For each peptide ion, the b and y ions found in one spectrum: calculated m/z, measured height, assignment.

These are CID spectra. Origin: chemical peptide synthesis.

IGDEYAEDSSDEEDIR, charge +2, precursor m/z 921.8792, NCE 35
286.1397 30 b3+
288.2030 150 y2+
403.2299 80 y3+
415.1823 70 b4+
532.2725 110 y4+
533.2202 60 y9++
578.2457 110 b5+
633.2600 10 y11++
649.2828 120 b6+
661.3151 220 y5+
714.7917 40 y12++
776.3421 210 y6+
778.3254 180 b7+
779.3130 60 y13++
836.8265 20 y14++
863.3741 380 y7+
865.3372 40 y15++
893.3523 340 b8+
950.4061 669 y8+
980.3843 80 b9+
1065.4331 949 y9+
1067.4164 60 b10+
1182.4434 150 b11+
1194.4757 839 y10+
1265.5128 999 y11+
1311.4860 80 b12+
1428.5762 340 y12+
1440.5286 70 b13+
1555.5554 350 b14+
1557.6188 40 y13+
1668.6395 80 b15+

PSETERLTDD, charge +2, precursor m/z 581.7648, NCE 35
185.0921 80 b2+
249.0717 70 y2+
314.1347 70 b3+
350.1194 50 y3+
350.6667 40 b6++
407.2087 20 b7++
415.1823 60 b4+
425.2010 20 y7++
457.7325 180 b8++
463.2035 70 y4+
489.7224 40 y8++
515.2460 999 b9++
533.2384 90 y9++
544.2249 490 b5+
619.3046 110 y5+
700.3260 80 b6+
748.3472 110 y6+
813.4101 170 b7+
849.3948 280 y7+
914.4578 100 b8+
978.4374 280 y8+
1029.4847 20 b9+
1065.4695 310 y9+

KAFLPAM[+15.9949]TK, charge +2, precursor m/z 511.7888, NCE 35
200.1394 110 b2+
230.6496 30 b4++
248.1605 30 y2+
347.2078 50 b3+
395.1959 10 y3+
438.7360 10 b8++
460.2918 460 b4+
466.2330 40 y4+
557.3446 10 b5+
563.2858 999 y5+
628.3817 10 b6+
676.3698 230 y6+
775.4171 50 b7+
823.4382 549 y7+
876.4648 50 b8+
894.4753 739 y8+

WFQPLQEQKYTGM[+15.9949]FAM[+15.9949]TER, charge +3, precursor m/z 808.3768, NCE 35
334.1550 40 b2+
462.2136 80 b3+
552.2446 20 y4+
623.2817 40 y5+
674.8379 20 b10++
683.8101 20 y11++
725.3617 30 b11++
747.8394 30 y12++
770.3502 40 y6+
800.4090 30 b6+
876.3900 40 y14++
900.9243 20 b14++
917.3856 20 y7+
932.9320 10 y15++
936.4429 20 b15++
974.4070 70 y8+
981.4584 999 y16++
1045.4877 240 y17++
1075.4547 30 y9+
1119.0220 40 y18++
1125.0057 10 b18++

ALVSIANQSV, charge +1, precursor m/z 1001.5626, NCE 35
447.2198 60 y4+
484.3130 50 b5+
518.2569 120 y5+
555.3501 80 b6+
631.3409 110 y6+
669.3930 130 b7+
718.3730 210 y7+
797.4516 809 b8+
817.4414 90 y8+
884.4836 999 b9+
930.5255 40 y9+